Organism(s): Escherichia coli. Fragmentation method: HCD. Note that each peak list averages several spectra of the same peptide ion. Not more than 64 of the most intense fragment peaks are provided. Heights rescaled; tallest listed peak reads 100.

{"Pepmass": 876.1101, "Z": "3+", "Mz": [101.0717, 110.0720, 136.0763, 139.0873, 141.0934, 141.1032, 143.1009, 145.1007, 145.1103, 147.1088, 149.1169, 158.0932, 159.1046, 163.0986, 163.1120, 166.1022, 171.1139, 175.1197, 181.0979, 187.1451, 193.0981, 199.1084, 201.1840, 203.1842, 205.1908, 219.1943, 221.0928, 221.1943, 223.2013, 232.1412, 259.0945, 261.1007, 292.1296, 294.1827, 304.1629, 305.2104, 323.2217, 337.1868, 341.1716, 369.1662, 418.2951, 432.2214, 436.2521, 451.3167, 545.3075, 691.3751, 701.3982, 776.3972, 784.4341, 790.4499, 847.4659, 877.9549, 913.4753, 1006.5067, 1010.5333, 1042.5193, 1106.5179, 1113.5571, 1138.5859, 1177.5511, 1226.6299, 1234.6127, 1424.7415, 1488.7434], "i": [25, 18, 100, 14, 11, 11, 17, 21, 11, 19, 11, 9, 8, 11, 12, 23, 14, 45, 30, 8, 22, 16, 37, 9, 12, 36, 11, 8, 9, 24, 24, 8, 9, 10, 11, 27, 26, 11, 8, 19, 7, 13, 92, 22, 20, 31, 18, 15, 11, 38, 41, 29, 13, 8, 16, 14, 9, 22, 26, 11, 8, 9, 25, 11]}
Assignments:
175.1197  y1
304.1629  y2
432.2214  y3
545.3075  y4
701.3982  y6
1106.5179  y9
1177.5511  y10
1488.7434  y13
436.2521  b1
691.3751  b4
790.4499  b5
847.4659  b6
1010.5333  b7
1138.5859  b8
158.0932  y1-NH3
784.4341  y7-CH4SO
913.4753  y8-CH4SO
1042.5193  y9-CH4SO
1113.5571  y10-CH4SO
1226.6299  y11-CH4SO
1424.7415  y13-CH4SO
101.0717  imm Q
136.0763  imm Y
305.2104  intact tag
Match: [iTRAQ8plex]-MPSAVGYQPTLAEEM[Oxidation]GVLQER (prob. 99%)
Modified residues: an iTRAQ 8-plex tag on the N-terminus and oxidation on M15 | Calculated mass: 2625.3085 Da | Share of listed intensity explained: 50% | Cleavages seen: 13 of 20 | Protein's organism: Escherichia coli